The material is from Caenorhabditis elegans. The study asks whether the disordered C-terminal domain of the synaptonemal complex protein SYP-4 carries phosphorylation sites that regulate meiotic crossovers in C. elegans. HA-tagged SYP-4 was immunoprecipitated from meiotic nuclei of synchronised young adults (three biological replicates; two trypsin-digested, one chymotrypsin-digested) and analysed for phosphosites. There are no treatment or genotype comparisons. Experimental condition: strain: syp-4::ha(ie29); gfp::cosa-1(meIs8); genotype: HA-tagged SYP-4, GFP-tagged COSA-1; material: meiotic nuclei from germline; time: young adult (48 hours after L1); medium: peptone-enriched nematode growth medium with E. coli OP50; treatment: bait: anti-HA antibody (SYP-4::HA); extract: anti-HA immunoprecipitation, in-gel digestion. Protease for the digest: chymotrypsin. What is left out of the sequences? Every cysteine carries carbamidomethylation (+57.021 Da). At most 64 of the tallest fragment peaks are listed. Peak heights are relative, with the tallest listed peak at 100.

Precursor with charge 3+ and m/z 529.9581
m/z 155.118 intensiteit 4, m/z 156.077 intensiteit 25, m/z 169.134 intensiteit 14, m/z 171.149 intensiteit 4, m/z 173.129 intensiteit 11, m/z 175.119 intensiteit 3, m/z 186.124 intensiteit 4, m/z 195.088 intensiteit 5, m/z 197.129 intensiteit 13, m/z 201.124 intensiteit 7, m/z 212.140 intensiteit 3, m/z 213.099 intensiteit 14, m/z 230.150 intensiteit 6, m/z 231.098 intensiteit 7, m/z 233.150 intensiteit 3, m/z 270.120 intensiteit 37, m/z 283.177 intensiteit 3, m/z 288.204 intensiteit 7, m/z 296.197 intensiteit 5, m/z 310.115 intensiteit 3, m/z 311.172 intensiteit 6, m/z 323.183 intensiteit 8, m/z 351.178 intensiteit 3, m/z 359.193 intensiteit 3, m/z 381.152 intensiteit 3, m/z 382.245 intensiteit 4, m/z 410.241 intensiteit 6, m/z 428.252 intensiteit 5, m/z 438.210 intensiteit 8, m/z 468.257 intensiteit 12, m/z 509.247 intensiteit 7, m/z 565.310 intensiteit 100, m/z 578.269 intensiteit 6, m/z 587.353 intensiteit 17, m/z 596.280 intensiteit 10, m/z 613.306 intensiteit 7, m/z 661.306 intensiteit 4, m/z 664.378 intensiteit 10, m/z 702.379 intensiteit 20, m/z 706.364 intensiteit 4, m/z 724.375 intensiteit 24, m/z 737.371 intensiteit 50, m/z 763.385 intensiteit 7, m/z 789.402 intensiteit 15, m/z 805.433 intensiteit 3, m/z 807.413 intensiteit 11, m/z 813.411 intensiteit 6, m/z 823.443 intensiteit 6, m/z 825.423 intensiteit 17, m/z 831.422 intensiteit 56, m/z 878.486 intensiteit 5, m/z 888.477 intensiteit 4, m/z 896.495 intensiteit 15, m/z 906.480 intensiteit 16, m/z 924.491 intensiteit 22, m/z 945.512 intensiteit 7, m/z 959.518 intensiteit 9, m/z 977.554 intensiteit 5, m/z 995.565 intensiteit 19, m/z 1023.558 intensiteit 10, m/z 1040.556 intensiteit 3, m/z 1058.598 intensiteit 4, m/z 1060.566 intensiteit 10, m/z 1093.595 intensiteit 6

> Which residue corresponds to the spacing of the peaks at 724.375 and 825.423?
The distance between the peaks is 101.048, which fits the residue mass of threonine (T), 101.048.

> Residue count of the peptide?
16 residues long.

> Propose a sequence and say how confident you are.
KGHDASKTVVPVVGGH
Confidence in the match: 99%
Could also be: none in contention

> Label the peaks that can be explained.
156.077 y(1), 169.134 int. VP-CO, 173.129 int. TV-CO, 186.124 b(2), 195.088 y(2)-H2O, 197.129 int. VP, 201.124 int. TV, 212.140 int. KT-H2O, 213.099 y(2), 230.150 int. KT, 270.120 y(3), 296.197 int. VVP, 310.115 int. GHD, 323.183 b(3), 351.178 y(4)-H2O, 381.152 int. GHDA, 410.241 int. PVVGG, 438.210 b(4), 468.257 y(5), 509.247 b(5), 565.310 y(6), 578.269 b(6)-H2O, 596.280 b(6), 664.378 y(7), 706.364 b(7)-H2O, 724.375 b(7), 807.413 b(8)-H2O, 825.423 b(8), 896.495 a(9), 906.480 b(9)-H2O, 924.491 b(9), 995.565 a(10), 1023.558 b(10)